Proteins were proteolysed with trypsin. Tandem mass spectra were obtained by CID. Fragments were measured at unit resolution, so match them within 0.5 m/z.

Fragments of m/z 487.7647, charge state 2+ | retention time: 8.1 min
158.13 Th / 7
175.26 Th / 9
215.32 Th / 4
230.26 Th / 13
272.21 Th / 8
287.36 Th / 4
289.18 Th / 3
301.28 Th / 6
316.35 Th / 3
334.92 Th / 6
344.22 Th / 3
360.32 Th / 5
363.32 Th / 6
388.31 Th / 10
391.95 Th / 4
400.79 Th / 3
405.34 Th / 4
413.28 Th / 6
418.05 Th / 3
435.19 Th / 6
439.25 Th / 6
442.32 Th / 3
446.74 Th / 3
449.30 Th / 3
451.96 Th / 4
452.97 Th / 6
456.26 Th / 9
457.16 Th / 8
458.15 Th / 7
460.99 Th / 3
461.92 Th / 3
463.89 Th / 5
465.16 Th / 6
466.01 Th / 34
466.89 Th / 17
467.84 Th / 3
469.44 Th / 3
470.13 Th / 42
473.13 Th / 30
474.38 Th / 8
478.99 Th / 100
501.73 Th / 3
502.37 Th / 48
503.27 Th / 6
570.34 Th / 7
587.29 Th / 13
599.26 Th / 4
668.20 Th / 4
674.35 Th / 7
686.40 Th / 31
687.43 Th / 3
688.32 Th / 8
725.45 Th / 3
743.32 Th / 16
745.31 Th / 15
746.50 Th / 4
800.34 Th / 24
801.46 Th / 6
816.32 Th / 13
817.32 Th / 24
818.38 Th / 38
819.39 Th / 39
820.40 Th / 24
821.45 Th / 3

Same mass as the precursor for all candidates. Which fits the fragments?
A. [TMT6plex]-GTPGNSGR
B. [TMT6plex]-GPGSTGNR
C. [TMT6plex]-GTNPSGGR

C.

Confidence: near certain
Fragment annotation: 158.13 y1-NH3 | 175.26 y1 | 272.21 y3-NH3 | 287.36 b1 | 289.18 y3 | 360.32 a2 | 388.31 b2 | 456.26 y5-NH3 | 473.13 y5 | 474.38 a3 | 478.99 precursor-H2O++ | 502.37 b3 | 503.27 b3 isotope | 570.34 y6-NH3 | 587.29 y6 | 599.26 b4 | 686.40 b5 | 687.43 b5 isotope | 688.32 y7 | 725.45 b6-H2O | 743.32 b6 | 800.34 b7 | 801.46 b7 isotope